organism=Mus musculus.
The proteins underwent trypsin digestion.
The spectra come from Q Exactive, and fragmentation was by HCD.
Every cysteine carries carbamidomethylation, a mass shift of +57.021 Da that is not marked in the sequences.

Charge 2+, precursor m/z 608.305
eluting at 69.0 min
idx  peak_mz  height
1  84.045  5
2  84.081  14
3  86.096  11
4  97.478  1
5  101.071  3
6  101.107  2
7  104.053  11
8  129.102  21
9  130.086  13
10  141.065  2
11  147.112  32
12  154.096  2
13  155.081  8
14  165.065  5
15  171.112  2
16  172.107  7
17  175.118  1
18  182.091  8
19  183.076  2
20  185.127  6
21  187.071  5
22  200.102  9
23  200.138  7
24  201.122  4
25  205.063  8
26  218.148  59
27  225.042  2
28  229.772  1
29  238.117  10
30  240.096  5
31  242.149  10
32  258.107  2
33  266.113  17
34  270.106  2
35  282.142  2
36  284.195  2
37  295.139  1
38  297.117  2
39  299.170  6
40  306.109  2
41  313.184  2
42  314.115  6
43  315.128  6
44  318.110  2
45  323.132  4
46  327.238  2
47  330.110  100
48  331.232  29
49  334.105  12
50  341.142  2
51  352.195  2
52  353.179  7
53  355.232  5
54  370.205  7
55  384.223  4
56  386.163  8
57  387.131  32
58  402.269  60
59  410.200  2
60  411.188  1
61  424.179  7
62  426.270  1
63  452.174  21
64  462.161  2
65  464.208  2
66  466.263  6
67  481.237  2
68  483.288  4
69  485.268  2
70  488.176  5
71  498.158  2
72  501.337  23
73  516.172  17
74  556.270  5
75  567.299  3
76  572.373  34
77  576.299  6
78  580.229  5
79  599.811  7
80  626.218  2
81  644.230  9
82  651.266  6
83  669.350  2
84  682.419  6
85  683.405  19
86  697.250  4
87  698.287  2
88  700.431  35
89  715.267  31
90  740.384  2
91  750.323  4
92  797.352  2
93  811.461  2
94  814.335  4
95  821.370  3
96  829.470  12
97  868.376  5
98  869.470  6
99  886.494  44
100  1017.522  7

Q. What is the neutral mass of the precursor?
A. Neutral mass: 1214.595 Da; formula: (m/z − 1.00728) × 2.

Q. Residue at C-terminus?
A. Lysine, K.

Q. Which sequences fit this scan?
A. [-17.0265]-QAM[+15.9949]GEQAVALAK
Confidence: high

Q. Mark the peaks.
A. {"b3": 330.110, "y4": 402.269, "y2": 218.148, "y9": 886.494, "y7": 700.431, "y6": 572.373, "b4": 387.131, "y1": 147.112, "b7": 715.267, "y3": 331.232, "y5": 501.337, "y1-H2O": 129.102, "b5-CH4SO": 452.174, "y7-NH3": 683.405, "b5": 516.172, "b3-CH4SO": 266.113, "imm K-NH3": 84.081, "y1-NH3": 130.086, "y8": 829.470, "int M[+15.9949]GE": 334.105, "imm L/I": 86.096, "imm M": 104.053, "int AVA": 242.149, "b6": 644.230, "int QA": 200.102, "int M[+15.9949]G": 205.063, "a2": 155.081, "int GEQA": 386.163, "int QA-CO": 172.107, "y2-H2O": 200.138, "int QAVA": 370.205, "int AL": 185.127, "int QAV": 299.170, "int GEQ": 315.128, "b7-CH4SO": 651.266, "parent-CH4SO^2": 576.299, "y9-NH3": 869.470, "int AVAL": 355.232, "a5": 488.176, "b2-H2O": 165.065, "a1": 84.045, "b6-CH4SO": 580.229, "int GE": 187.071, "int EQ-H2O": 240.096, "b8": 814.335, "y2-NH3": 201.122, "b7-H2O": 697.250, "b4-CH4SO": 323.132, "imm Q": 101.071, "b9-CH4SO": 821.370, "int VAL": 284.195, "y8-H2O": 811.461, "b6-H2O": 626.218, "b2": 183.076, "int M[+15.9949]GEQ": 462.161, "int GEQ-H2O": 297.117, "int EQ": 258.107, "imm K": 101.107, "b5-H2O": 498.158, "int AV": 171.112}